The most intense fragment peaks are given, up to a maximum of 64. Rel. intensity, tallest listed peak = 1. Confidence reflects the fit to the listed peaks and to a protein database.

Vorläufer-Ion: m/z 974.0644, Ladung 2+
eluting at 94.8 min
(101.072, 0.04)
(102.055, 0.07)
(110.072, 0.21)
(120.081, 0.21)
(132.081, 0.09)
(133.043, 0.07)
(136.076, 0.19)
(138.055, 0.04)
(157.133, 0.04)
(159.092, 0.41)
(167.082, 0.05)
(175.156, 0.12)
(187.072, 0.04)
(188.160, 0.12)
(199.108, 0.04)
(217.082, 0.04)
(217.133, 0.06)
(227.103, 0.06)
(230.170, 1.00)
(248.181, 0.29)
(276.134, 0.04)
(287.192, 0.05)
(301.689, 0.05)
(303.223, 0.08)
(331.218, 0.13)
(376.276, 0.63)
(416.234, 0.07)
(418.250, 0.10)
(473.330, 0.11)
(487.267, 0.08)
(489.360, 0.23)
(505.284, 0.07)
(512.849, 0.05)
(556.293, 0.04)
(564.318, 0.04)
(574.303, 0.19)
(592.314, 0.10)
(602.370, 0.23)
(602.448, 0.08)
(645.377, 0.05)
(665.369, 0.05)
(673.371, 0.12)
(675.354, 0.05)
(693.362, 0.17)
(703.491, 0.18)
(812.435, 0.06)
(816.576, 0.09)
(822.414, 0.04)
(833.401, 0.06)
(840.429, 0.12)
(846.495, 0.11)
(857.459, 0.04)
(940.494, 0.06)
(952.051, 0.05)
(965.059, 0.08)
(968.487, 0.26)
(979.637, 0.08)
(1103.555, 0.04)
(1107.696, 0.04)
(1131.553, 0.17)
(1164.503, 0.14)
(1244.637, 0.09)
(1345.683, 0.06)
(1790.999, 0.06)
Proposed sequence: [+229.1629]-TSSSTFQYITLLK[+229.1629]
Estimated confidence: 99%
Runners-up: none close
Modified residues: a TMT 6/10/11-plex tag on the N-terminus and a TMT 6/10/11-plex tag on K13 | Molecular formula: C84[13C]8H149N17[15N]2O26 | Calculated mass: 1946.1130 Da | Bonds covered: 12 of 12 | Source protein: Fibrinogen beta chain (FGB, P02676) | Species: Bos taurus | Neutral mass: 1946.114 Da
Labelled peaks: 101.072 Imm-Q; 120.081 Imm-F; 136.076 Imm-Y; 230.170 tag ion; 276.134 internal-FQ; 303.223 a1; 331.218 b1; 376.276 y1; 418.250 b2; 487.267 b3-H2O; 489.360 y2; 505.284 b3; 564.318 a4; 574.303 b4-H2O; 592.314 b4; 602.448 y3; 665.369 a5; 675.354 b5-H2O; 693.362 b5; 703.491 y4; 812.435 a6; 816.576 y5; 822.414 b6-H2O; 840.429 b6; 940.494 a7; 965.059 p-H2O++; 968.487 b7; 979.637 y6; 1103.555 a8; 1107.696 y7; 1131.553 b8; 1244.637 b9; 1345.683 b10

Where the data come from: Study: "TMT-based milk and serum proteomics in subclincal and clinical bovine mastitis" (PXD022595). Species: Bos taurus. Experimental condition: material: serum. Protease used: trypsin. These spectra were measured on Q Exactive.